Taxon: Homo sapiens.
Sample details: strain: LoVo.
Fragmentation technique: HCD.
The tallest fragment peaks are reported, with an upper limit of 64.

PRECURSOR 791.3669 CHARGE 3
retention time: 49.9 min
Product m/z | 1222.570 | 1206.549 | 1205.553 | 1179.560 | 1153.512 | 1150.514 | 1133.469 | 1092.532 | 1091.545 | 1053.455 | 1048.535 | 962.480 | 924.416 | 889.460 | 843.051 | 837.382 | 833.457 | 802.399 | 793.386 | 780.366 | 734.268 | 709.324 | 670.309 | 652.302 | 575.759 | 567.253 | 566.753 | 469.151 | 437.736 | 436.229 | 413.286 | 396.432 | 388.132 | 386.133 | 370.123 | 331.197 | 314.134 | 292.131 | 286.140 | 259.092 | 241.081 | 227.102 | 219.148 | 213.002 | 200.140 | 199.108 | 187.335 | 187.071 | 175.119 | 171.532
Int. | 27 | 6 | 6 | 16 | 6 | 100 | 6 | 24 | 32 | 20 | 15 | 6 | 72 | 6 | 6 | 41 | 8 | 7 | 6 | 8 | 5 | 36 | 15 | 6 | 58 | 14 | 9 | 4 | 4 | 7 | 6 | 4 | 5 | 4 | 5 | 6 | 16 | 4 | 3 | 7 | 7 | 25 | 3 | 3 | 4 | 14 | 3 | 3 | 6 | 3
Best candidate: (+43.01)-KKIYQEEEMPESGAGSEFNR
How sure: 99%
Calculated monoisotopic mass: 2371.0750 Da
Precursor mass error: +1.6 ppm
Explained intensity: 75%
Bonds covered: 12 of 19
Protein match: General transcription factor IIF subunit 1 (GTF2F1, P35269)
Protein positions: 54-73
Protein's organism: Homo sapiens
Observed mass: 2371.079 Da
Residues the ladder does not order: K1-I3, Y4-E6, S16-E17, F18-N19
Peaks accounted for: {"175.119": "y1", "199.108": "int(PE-CO)", "227.102": "int(PE)", "241.081": "int(EE-H2O)", "259.092": "int(EE)", "292.131": "int(YQ)", "314.134": "int(PES)", "370.123": "int(EEE-H2O)", "388.132": "int(EEE)", "413.286": "b3", "436.229": "y3", "566.753": "y11-H2O++", "575.759": "y11++", "652.302": "y5", "709.324": "y6", "780.366": "y7", "833.457": "b6", "837.382": "y8", "924.416": "y9", "1053.455": "y10", "1091.545": "b8", "1150.514": "y11", "1205.553": "b9-NH3", "1206.549": "b9-NH3 13C", "1222.570": "b9"}